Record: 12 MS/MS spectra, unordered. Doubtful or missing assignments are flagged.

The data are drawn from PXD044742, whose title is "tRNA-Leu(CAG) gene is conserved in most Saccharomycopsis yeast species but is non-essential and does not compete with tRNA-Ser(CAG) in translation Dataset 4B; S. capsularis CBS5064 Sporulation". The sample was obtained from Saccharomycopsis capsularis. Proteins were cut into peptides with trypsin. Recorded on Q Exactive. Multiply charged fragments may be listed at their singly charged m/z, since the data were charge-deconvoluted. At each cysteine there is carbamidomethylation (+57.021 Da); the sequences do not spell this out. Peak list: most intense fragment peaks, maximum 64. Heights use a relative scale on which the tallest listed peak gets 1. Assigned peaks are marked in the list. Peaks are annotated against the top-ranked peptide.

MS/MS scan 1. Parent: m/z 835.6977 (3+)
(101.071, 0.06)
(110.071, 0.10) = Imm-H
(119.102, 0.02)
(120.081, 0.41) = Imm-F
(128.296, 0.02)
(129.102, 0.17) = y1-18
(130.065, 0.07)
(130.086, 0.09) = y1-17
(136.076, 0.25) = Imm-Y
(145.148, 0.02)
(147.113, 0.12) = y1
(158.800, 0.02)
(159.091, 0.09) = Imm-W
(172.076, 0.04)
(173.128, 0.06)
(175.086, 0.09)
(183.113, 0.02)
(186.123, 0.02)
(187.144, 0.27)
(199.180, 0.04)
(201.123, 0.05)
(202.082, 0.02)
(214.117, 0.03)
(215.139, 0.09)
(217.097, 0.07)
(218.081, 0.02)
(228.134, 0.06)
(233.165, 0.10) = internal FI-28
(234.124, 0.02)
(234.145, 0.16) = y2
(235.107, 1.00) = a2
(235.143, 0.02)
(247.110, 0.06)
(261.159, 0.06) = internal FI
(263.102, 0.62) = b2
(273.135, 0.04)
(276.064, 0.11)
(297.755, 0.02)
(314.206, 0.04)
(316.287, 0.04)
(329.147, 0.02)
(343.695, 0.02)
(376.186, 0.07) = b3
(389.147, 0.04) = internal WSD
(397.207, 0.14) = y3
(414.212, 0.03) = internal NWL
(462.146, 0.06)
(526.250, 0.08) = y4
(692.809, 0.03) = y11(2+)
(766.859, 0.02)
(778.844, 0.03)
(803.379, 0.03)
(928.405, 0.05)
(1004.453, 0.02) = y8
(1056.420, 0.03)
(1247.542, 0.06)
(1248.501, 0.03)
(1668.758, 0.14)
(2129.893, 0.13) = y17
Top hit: DFICNWLGN[Deamidated]HGWSDYLEYSK
Estimated probability: 0.60
Alternatives: DFICN[Deamidated]WLGNHGWSDYLEYSK, 0.30
Too few site-determining ions to place the modification firmly.
Precursor neutral mass: 2504.071 Da

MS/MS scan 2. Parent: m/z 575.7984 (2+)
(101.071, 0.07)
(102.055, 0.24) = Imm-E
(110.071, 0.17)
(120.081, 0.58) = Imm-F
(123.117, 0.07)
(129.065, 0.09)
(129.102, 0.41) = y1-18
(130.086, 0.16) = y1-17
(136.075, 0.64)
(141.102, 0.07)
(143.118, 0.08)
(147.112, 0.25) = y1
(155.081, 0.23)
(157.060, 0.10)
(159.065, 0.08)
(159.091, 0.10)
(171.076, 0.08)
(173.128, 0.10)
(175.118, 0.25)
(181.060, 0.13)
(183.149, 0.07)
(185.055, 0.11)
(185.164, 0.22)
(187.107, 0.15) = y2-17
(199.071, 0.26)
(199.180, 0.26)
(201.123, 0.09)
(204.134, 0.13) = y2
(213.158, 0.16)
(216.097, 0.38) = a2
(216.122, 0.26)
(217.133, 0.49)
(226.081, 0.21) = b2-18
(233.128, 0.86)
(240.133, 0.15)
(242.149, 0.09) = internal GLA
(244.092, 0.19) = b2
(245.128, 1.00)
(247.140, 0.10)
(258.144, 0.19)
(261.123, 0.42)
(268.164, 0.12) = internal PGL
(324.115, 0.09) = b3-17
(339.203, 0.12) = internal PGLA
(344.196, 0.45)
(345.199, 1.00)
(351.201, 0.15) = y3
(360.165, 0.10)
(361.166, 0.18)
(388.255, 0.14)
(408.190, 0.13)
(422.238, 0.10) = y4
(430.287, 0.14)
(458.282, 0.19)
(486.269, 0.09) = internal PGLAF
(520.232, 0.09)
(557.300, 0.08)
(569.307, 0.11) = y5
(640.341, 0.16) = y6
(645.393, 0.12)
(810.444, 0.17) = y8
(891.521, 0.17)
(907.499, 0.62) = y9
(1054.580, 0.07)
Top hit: NEPGLAFAFGK
Estimated probability: 0.99
Mass error: +0.3 ppm
Matched intensity: 32%
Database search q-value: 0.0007
Precursor neutral mass: 1149.582 Da
Cleavage: one end was not made by the enzyme
Order taken from the database: N1-E2, G4-L5

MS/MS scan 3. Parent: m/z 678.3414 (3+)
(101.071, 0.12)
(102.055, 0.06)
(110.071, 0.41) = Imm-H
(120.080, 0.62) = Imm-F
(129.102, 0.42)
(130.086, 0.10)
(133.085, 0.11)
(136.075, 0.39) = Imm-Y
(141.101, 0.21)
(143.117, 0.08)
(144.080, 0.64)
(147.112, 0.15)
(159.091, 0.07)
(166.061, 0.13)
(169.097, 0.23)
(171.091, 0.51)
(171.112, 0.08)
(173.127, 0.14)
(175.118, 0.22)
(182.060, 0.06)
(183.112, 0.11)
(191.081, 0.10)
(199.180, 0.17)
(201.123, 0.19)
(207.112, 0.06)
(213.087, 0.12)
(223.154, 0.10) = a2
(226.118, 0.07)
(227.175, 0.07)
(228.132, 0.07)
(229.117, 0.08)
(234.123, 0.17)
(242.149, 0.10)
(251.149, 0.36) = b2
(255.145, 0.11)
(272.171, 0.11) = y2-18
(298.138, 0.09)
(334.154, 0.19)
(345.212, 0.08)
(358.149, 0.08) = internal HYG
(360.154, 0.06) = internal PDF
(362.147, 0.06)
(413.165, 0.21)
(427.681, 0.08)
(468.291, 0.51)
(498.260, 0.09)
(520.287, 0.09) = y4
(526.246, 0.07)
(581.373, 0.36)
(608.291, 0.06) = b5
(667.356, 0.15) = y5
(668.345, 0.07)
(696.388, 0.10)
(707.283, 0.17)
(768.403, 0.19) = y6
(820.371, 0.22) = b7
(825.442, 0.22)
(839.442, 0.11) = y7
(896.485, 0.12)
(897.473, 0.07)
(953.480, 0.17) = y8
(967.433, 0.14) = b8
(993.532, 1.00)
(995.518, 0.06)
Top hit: LHYGHPDFLNATFMVTR[Methyl]
Estimated probability: 0.30
Precursor neutral mass: 2032.002 Da

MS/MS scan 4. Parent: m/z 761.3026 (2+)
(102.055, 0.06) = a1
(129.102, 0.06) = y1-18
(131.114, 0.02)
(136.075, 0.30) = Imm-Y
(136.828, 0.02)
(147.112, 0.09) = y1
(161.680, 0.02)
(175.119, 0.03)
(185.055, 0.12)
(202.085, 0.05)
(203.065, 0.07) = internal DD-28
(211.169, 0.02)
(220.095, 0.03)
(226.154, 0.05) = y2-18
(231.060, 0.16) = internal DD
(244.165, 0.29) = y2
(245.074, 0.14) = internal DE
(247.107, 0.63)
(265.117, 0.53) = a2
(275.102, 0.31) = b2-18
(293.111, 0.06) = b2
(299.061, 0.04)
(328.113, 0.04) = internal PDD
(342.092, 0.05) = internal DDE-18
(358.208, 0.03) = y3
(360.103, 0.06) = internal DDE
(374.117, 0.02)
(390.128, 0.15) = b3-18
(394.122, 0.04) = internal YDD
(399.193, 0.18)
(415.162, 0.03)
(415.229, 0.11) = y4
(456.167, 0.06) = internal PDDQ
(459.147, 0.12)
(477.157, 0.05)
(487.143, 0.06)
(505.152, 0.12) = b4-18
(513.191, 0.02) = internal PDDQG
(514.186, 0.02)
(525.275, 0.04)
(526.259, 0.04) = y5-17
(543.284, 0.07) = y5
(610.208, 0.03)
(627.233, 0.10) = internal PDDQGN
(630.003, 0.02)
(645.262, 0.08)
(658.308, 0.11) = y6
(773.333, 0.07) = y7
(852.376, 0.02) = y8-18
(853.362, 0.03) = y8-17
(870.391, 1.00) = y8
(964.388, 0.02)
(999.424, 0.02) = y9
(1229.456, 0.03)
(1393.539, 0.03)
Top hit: EYDDEPDDQGNPK
Estimated probability: 0.99
Mass error: +0.2 ppm
Matched intensity: 71%
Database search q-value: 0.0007
Precursor neutral mass: 1520.591 Da
Cleavage: one end was not made by the enzyme
Order taken from the database: E1-Y2

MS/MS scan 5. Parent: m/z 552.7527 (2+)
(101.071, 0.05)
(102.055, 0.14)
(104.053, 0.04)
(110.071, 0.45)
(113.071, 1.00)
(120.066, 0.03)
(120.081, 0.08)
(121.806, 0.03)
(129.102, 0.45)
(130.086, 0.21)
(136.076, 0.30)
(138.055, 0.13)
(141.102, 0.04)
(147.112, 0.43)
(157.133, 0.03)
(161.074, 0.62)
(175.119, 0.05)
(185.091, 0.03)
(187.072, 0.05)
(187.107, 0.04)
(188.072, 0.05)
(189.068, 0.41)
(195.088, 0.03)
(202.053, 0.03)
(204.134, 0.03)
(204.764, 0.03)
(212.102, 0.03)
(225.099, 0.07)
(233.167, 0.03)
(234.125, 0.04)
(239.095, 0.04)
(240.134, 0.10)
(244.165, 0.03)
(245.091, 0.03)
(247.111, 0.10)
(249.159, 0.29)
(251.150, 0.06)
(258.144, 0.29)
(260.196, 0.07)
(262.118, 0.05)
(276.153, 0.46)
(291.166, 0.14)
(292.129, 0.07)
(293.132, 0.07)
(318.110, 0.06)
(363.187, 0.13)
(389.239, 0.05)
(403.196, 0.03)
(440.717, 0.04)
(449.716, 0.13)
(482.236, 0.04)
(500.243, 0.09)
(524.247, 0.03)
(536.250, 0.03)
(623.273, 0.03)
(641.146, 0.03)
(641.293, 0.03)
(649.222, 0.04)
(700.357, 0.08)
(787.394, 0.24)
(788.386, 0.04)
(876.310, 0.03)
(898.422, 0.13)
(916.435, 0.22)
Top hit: no reliable match
Precursor neutral mass: 1103.491 Da

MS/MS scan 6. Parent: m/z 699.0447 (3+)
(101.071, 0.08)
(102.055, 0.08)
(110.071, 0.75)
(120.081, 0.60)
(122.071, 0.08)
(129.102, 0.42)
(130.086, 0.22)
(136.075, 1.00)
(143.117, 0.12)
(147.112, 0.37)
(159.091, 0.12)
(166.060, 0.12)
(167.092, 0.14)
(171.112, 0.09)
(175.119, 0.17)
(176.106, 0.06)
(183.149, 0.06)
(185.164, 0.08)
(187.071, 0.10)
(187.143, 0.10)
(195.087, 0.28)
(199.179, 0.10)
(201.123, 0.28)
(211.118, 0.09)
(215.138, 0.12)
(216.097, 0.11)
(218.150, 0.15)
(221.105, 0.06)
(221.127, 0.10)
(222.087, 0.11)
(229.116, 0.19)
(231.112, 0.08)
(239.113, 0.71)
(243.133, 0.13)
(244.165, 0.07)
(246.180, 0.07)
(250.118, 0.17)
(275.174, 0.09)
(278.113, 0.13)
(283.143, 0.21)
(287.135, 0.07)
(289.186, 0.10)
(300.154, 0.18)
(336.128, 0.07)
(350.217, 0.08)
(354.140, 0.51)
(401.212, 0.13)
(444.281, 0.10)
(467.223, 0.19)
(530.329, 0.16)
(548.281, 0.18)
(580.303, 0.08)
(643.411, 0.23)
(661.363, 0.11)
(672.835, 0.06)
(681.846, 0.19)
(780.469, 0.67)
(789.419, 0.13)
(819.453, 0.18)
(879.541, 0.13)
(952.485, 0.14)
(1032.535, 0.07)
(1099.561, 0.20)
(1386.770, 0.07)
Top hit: no peptide assigned
Precursor neutral mass: 2094.112 Da

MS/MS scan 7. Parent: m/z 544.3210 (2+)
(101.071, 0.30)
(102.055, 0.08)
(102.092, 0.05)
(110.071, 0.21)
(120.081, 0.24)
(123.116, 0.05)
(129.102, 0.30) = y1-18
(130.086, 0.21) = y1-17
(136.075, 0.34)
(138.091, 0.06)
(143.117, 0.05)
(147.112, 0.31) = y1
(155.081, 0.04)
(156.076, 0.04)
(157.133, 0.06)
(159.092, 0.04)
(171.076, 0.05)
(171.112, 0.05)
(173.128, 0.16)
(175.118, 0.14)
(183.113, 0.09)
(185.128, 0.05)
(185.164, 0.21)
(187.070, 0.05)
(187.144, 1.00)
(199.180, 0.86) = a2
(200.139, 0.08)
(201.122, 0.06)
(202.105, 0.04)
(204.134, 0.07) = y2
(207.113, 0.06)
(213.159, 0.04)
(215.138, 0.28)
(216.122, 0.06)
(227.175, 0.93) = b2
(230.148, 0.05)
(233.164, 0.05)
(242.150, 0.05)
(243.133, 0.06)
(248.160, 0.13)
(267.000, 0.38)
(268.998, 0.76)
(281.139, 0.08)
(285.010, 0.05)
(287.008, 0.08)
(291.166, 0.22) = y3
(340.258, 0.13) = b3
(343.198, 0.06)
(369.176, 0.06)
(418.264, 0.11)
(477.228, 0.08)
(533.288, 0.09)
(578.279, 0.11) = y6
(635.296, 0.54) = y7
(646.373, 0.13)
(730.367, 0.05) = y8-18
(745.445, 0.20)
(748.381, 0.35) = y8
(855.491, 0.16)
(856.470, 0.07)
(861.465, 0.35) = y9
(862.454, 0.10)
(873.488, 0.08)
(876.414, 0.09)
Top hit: ILLLGSGE[Methyl]SGK
Estimated probability: 0.65
Precursor neutral mass: 1086.627 Da

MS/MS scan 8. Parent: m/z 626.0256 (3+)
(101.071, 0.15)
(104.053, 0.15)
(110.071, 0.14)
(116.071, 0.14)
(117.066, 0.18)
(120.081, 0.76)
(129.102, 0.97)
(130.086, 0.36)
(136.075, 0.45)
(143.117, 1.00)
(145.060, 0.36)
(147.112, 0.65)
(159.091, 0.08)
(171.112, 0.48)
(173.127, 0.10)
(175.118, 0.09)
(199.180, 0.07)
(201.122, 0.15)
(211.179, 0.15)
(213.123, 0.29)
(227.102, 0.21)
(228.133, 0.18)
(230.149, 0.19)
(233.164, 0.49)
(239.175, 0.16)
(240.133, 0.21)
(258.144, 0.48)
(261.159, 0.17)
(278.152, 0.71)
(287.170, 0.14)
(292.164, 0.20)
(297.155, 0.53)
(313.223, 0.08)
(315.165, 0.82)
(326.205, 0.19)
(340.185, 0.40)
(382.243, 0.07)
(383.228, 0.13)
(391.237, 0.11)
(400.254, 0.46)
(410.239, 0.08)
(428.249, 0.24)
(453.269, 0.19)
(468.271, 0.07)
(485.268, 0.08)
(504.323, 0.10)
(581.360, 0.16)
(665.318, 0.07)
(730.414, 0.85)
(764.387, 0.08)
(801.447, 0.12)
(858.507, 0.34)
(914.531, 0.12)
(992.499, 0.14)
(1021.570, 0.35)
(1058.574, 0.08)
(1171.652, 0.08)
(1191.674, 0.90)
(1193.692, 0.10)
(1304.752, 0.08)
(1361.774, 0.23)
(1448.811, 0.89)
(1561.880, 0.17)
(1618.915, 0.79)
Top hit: none found
Precursor neutral mass: 1875.055 Da

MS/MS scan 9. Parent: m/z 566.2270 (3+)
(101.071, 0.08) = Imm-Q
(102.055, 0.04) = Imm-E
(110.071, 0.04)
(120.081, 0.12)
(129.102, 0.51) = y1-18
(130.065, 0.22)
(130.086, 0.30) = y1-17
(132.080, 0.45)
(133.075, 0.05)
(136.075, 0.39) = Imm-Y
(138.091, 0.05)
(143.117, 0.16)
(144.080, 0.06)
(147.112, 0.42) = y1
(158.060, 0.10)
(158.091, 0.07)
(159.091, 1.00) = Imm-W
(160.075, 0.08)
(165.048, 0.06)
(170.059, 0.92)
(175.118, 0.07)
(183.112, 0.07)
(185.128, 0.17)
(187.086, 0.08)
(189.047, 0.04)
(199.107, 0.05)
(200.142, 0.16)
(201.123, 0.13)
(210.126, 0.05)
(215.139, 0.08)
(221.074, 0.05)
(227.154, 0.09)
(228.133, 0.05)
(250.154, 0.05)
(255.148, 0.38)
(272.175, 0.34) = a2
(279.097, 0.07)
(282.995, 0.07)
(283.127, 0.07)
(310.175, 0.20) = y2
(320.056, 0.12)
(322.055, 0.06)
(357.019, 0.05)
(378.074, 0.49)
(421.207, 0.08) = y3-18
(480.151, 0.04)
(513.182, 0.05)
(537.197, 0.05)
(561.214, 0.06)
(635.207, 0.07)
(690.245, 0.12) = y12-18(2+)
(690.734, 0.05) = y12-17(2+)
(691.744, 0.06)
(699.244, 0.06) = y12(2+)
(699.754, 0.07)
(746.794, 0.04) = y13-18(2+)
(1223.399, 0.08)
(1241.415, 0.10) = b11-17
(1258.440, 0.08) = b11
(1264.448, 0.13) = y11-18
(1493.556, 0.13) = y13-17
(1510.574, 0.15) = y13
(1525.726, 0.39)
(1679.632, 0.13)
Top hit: WLDESQSASTDEYK with a calcium ion in place of two protons (+37.947 Da) (unlocalised)
Estimated probability: 0.40
Precursor neutral mass: 1695.659 Da

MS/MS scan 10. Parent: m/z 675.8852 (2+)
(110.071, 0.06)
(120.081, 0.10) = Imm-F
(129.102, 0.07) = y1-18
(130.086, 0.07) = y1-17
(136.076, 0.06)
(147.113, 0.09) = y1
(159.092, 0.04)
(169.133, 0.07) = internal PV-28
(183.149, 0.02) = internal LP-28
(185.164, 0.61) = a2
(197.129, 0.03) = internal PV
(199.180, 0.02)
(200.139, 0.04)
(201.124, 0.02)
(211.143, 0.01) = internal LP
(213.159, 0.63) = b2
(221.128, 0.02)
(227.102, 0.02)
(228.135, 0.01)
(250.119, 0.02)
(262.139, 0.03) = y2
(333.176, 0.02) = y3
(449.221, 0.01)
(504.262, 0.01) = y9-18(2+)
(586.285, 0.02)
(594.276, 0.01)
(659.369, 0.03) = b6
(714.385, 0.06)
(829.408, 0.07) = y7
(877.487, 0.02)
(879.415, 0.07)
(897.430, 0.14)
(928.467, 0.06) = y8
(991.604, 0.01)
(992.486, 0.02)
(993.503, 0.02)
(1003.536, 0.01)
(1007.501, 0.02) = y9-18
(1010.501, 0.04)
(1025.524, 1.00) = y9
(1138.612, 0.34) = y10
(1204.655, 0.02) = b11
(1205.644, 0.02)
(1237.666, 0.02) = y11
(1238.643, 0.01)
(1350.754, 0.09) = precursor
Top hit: IVLPVDFVIADK plus a sodium ion in place of a proton (+21.982 Da), site not determined
Estimated probability: 0.90
Precursor neutral mass: 1349.756 Da

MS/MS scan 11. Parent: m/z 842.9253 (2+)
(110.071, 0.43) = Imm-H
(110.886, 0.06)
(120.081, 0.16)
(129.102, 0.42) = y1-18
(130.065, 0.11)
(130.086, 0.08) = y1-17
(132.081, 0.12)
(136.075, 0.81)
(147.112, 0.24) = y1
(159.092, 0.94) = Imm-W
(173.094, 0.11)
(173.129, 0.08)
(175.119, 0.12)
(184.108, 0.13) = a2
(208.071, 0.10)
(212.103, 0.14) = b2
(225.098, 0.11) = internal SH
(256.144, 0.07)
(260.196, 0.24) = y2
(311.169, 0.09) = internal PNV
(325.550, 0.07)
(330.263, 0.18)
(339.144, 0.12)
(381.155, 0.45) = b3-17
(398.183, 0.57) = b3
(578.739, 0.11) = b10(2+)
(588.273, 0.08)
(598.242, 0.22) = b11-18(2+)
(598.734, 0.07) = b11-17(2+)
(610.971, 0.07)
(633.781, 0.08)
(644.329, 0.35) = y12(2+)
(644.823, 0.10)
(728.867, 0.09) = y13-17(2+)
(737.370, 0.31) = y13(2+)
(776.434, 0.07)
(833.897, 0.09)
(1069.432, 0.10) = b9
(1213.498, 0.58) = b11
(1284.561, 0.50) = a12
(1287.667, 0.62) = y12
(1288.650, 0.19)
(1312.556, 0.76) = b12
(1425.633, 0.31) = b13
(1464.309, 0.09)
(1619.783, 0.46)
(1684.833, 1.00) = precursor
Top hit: NPWPNVDSHSGVLLK, carrying a sodium ion in place of a proton (+21.982 Da) at an undetermined site
Estimated probability: 0.90
Precursor neutral mass: 1683.836 Da

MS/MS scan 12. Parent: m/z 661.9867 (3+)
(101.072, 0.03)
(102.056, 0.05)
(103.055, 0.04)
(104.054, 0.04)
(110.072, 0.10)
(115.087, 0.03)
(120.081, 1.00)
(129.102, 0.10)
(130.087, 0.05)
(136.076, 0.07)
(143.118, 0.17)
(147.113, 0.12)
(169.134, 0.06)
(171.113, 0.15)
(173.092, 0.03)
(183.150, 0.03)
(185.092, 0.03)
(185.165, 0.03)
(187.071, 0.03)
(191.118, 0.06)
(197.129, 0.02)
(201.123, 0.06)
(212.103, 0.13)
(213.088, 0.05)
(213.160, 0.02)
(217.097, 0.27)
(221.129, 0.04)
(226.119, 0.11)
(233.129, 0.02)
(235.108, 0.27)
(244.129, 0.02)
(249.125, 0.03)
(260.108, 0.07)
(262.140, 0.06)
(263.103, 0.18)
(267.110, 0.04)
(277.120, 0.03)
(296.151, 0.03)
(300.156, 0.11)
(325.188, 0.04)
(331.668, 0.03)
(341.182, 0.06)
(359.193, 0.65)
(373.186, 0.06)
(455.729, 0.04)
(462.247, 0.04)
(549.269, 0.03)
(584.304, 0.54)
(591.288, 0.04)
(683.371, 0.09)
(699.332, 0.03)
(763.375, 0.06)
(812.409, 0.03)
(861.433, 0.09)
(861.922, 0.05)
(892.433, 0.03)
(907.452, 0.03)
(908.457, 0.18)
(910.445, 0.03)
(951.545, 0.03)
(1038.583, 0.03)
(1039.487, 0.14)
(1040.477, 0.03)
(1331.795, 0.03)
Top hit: no peptide assigned
Precursor neutral mass: 1982.938 Da